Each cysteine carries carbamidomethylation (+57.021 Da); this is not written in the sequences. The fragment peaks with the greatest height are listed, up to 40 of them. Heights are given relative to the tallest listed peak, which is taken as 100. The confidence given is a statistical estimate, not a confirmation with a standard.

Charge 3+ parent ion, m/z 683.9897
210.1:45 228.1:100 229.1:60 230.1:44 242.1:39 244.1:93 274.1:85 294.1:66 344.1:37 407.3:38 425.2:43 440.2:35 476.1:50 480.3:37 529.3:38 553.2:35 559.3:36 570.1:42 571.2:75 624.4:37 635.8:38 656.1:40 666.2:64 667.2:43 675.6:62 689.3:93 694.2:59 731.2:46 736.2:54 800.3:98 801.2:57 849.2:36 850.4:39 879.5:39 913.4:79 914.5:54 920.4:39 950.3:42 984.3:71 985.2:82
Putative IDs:
#1 DGTPTYNFAVAIDDYLM[Oxidation]K	90%
Modified residues: oxidation on M17
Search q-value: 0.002
Protein match: Glutamate--tRNA ligase (gltX, P22250)
Protein positions: 191-208
Residues the ladder does not order: D1-T3, P4-V10, M17-K18
Annotation: y6 = 800.3; b3 = 274.1; y7 = 913.4; y8 = 984.3; y2 = 294.1; y6 isotope = 801.2; y7 isotope = 914.5; y4 = 570.1; y3 = 407.3

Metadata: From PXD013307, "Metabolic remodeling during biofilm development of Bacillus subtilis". Source species: Bacillus subtilis subsp. subtilis NCIB 3610 = ATCC 6051 = DSM 10. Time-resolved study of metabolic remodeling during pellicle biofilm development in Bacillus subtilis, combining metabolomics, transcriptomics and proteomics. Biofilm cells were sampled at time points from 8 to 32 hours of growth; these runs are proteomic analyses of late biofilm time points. Sample conditions: strain: NCIB 3610; material: pellicle biofilm cells; time: 28 h. The sample was digested using trypsin. Fragmented using HCD. Fragments were measured at unit resolution, so match them within 0.5 m/z.